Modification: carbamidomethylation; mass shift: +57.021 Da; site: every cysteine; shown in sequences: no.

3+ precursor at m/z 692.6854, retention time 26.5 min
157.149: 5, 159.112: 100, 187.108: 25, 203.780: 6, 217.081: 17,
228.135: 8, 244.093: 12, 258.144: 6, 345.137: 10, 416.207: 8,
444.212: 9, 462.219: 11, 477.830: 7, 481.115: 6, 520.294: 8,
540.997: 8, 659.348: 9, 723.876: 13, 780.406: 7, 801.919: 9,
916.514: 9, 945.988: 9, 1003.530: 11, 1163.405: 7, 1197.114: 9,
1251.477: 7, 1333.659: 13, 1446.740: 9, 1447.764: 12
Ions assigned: y4 at 462.219 | y8 at 916.514 | y12 at 1333.659 | y13 at 1446.740 | y13²⁺ at 723.876 | y15²⁺ at 801.919 | b2 at 187.108 | y2-H2O at 258.144 | y4-H2O at 444.212 | a2 at 159.112 | int TD at 217.081 | int AGV at 228.135 | int DAG at 244.093
Potential peptides: {"SVTDAGVIDSQSVNKLGEEK": "90%"}
Modified residues: none
Elemental formula: C86H146N24O35
Calculated monoisotopic mass: 2075.0382 Da
Mass error: -1.9 ppm
Explained intensity: 65%
Order not fixed by the main ion series: S1-V2, T3-A5, G6-V7, D9-S12, V13-L16, G17-K20

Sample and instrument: Recorded for this sample: organism: Plasmodium falciparum. Enzyme: trypsin. The data were collected using HCD fragmentation.